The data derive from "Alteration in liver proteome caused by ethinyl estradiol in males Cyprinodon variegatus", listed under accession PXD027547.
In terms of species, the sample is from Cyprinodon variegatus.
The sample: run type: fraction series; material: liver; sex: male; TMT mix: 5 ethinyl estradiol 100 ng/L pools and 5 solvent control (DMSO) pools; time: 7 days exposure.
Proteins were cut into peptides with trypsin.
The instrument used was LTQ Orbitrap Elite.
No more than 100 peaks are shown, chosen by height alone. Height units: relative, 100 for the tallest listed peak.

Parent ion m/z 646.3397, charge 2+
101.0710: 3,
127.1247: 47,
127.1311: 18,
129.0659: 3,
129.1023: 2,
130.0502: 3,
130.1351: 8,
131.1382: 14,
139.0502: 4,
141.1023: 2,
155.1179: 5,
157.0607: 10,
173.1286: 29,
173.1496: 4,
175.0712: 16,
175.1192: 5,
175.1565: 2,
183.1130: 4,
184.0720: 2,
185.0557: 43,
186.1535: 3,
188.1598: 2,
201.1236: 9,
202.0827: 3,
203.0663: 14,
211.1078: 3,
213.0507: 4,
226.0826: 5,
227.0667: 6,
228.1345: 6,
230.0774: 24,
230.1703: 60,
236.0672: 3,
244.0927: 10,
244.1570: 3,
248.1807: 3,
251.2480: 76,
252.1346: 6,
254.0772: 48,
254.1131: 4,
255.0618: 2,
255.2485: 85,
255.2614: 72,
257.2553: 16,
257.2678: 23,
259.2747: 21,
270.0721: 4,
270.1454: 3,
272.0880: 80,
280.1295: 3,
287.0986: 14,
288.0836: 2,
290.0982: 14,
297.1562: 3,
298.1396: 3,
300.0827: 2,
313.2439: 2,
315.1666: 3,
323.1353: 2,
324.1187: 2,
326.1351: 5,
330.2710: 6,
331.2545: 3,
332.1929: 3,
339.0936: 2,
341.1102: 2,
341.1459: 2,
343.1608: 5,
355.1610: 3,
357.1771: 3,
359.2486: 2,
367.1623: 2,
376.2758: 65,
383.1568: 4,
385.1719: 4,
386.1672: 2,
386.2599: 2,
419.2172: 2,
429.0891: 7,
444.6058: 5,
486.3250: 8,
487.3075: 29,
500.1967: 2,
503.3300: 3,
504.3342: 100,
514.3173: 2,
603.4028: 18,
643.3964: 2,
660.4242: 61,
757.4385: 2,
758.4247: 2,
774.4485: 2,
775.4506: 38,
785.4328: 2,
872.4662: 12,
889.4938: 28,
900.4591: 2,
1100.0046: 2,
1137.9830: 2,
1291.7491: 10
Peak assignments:
- y2, 504.3342
- b3-H2O, 272.0880
- y1, 376.2758
- y4, 660.4242
- cleaved tag, 230.1703
- reporter, 127.1247
- b2-H2O, 185.0557
- y5, 775.4506
- y2-NH3, 487.3075
- internal SL-CO, 173.1286
- y6, 889.4938
- internal ND, 230.0774
- y3, 603.4028
- reporter, 127.1311
- a2, 175.0712
- reporter, 131.1382
- b2, 203.0663
- b3, 290.0982
- internal NDG, 287.0986
- y6-NH3, 872.4662
- internal SL, 201.1236
- reporter, 130.1351
- y2-H2O, 486.3250
- internal LN, 228.1345
- internal LND, 343.1608
- internal SL-H2O, 183.1130
- b4-H2O, 385.1719
- internal SLN-H2O, 297.1562
- imm Q, 101.0710
- internal ND-CO, 202.0827
- internal SLN, 315.1666
- y5-H2O, 757.4385
- y4-NH3, 643.3964
- internal NDGV, 386.1672
- y5-NH3, 758.4247
- y1-NH3, 359.2486
- b5-NH3, 500.1967
Sequences that fit:
1. DSSLNDGVQK[TMT6plex] (confidence 99%)
Mods: a TMT 6/10/11-plex tag on K10
Theoretical neutral mass: 1290.6618 Da
Precursor mass error: +2.3 ppm
Share of listed intensity explained: 60%
Backbone bonds with an ion: 8 of 9
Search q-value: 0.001
Protein match: Complement C3-like (A0A3Q2EAS2)
Protein's organism: Cyprinodon variegatus
Measured neutral mass: 1290.665 Da
Order taken from the database: D1-S2